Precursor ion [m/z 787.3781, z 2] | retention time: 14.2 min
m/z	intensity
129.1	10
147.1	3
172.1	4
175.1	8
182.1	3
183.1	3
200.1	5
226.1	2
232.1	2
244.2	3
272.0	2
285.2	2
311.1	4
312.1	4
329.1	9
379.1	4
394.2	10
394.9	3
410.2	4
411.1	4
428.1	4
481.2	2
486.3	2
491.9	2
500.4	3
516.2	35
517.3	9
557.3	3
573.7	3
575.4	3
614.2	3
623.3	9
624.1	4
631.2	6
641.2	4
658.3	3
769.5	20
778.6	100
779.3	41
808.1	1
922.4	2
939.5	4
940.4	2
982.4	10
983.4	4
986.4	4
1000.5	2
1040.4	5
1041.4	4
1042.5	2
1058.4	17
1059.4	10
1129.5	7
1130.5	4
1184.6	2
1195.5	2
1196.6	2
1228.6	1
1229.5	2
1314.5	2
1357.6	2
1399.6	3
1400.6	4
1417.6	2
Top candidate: QAEVFPDRDHFGR [confident]
Molecular formula: C69H100N22O21
Calculated monoisotopic mass: 1572.7433 Da
Explained intensity: 72%
Cleavages seen: 10 of 12
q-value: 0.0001
Matched peaks:
175.1 y(1)
232.1 y(2)
379.1 y(3)
516.2 y(4)
631.2 y(5)
394.2 y(6)++
500.4 y(8)++
573.7 y(9)++
623.3 y(10)++
200.1 b(2)
329.1 b(3)
428.1 b(4)
1058.4 b(9)
1195.5 b(10)
1399.6 b(12)
982.4 y(8)-NH3
1129.5 y(9)-NH3
1228.6 y(10)-NH3
182.1 b(2)-H2O
311.1 b(3)-H2O
312.1 b(3)-NH3
410.2 b(4)-H2O
411.1 b(4)-NH3
557.3 b(5)-H2O
1040.4 b(9)-H2O
172.1 a(2)
769.5 y(6)-H2O or b(7)-H2O
778.6 p-H2O++
517.3 y(4) 13C
983.4 y(8)-NH3 13C
1059.4 b(9) 13C
1130.5 y(9)-NH3 13C
1196.6 b(10) 13C

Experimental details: Organism(s): Xenopus laevis. Conditions of this sample: material: egg extract; extract: biotinylated H3.3 N-terminal tail peptide pull-down, streptavidin beads. Protease for the digest: trypsin. Instrument: Orbitrap Fusion (fragmentation by HCD). Fragment tolerance: 0.5 m/z.